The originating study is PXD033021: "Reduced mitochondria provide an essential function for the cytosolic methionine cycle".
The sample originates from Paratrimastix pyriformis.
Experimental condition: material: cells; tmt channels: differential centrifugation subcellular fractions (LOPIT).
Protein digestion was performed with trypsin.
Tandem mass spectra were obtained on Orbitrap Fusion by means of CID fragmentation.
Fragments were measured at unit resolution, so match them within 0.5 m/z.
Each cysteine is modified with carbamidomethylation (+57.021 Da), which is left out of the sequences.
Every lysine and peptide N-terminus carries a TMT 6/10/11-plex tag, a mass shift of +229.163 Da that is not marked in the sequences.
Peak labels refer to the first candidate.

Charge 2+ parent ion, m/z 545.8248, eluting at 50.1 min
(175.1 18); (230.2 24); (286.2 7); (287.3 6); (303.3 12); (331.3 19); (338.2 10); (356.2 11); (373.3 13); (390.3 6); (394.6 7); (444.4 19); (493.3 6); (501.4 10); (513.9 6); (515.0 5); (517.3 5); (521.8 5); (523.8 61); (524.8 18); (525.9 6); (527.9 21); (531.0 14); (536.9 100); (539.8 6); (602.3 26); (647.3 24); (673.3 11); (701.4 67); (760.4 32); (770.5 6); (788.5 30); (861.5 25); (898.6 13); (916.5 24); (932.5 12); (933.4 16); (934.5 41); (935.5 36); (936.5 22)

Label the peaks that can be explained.
175.1 -> y1 +R; 390.3 -> y3 +SQ; 647.3 -> y6 +TGV; 760.4 -> y7 +L; 331.3 -> b1 +T; 444.4 -> b2 +L; 602.3 -> b4 +TG; 701.4 -> b5 +V; 788.5 -> b6 +S; 916.5 -> b7 +Q; 286.2 -> y2-NH3; 373.3 -> y3-NH3; 770.5 -> b6-H2O; 898.6 -> b7-H2O; 517.3 -> a3; 303.3 -> y2 or a1; 536.9 -> precursor-H2O²⁺

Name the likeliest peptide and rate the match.
TLTGVSQR, almost certain, 99%